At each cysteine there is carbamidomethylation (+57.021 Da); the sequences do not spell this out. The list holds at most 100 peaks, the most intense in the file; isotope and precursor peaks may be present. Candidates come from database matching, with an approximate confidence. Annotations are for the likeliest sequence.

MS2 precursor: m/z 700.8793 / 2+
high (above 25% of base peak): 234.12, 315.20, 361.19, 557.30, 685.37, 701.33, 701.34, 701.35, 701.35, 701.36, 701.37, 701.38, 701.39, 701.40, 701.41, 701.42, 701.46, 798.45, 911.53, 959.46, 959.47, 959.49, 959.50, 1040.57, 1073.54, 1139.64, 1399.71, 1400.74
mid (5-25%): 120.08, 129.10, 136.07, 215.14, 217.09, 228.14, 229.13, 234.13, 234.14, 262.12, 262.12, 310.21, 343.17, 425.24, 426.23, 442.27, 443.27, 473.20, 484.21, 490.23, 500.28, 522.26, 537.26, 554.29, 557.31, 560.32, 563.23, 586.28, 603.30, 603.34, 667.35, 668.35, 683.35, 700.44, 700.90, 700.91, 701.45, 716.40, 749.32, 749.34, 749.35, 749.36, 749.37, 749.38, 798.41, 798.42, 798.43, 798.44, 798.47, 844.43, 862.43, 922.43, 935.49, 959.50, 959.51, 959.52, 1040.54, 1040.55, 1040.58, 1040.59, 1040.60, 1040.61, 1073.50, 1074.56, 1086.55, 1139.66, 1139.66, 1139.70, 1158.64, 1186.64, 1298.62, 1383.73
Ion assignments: 315.20 = y3, 443.27 = y4, 500.28 = y5, 557.30 = y6, 685.37 = y7, 798.45 = y8, 911.53 = y9, 1040.57 = y10, 1139.64 = y11, 262.12 = b2, 361.19 = b3, 490.23 = b4, 716.40 = b6, 1086.55 = b10, 129.10 = y1-H2O, 426.23 = y4-NH3, 668.35 = y7-NH3, 343.17 = b3-H2O, 473.20 = b4-NH3, 586.28 = b5-NH3, 234.13 = a2
Possible sequences:
1) NFVEILQGGQPAK, probability 99%
Modified residues: none
Molecular formula: C63H101N17O19
Theoretical neutral mass: 1399.7460 Da
Share of listed intensity explained: 23%
Bond coverage: 9 of 12
Source protein: Uncharacterized protein (A0A0K0EKE1)
Location: 136-148
Species: Strongyloides stercoralis
Order not shown by the fragments: N1-F2, P11-K13

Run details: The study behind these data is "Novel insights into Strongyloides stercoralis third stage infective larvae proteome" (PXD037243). Organism of origin: Strongyloides stercoralis. Conditions of this sample: material: infective third-stage larvae (iL3); time: 3 days agar plate culture; extract: RapiGest SF in TEAB lysate, tryptic digest. Proteins were cut into peptides with trypsin. MS instrument: TripleTOF 5600.